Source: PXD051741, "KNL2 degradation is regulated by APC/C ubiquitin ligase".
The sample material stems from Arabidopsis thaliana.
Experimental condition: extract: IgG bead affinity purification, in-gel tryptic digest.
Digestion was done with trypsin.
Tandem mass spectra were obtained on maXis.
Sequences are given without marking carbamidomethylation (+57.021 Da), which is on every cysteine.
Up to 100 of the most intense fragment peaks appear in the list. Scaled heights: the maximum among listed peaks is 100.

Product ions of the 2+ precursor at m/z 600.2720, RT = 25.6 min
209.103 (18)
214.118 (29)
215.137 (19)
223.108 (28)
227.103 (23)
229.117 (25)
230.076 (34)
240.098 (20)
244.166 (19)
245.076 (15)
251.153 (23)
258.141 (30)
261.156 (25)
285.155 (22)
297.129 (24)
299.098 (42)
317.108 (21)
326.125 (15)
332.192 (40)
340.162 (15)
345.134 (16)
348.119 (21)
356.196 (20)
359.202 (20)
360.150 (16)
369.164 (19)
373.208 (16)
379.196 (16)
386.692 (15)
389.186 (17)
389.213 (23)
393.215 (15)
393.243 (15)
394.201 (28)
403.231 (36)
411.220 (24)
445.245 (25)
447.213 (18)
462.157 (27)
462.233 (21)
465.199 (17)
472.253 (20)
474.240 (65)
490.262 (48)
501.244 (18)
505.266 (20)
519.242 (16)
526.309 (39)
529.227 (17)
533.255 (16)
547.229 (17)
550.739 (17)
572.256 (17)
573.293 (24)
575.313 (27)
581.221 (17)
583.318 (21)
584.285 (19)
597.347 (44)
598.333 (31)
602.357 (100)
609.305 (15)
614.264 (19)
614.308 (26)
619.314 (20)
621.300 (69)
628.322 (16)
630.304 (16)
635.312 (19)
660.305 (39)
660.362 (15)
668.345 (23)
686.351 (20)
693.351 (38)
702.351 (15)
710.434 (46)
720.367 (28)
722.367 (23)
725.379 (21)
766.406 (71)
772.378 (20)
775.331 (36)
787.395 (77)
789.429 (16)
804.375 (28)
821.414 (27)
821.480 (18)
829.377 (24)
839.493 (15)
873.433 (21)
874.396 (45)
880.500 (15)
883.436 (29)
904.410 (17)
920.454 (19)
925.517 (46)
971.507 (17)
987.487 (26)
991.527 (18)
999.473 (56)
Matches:
* NDSYVMSAAGGK: very high
Modifications: none | Monoisotopic mass: 1198.5288 Da | Bonds covered: 8 of 11
Matched peaks:
621.300 y7
490.262 y6
299.098 b3-H2O
332.192 y4
403.231 y5
230.076 b2
883.436 y9
720.367 y8
462.157 b4-H2O
261.156 y3
317.108 b3
472.253 y6-H2O
702.351 y8-H2O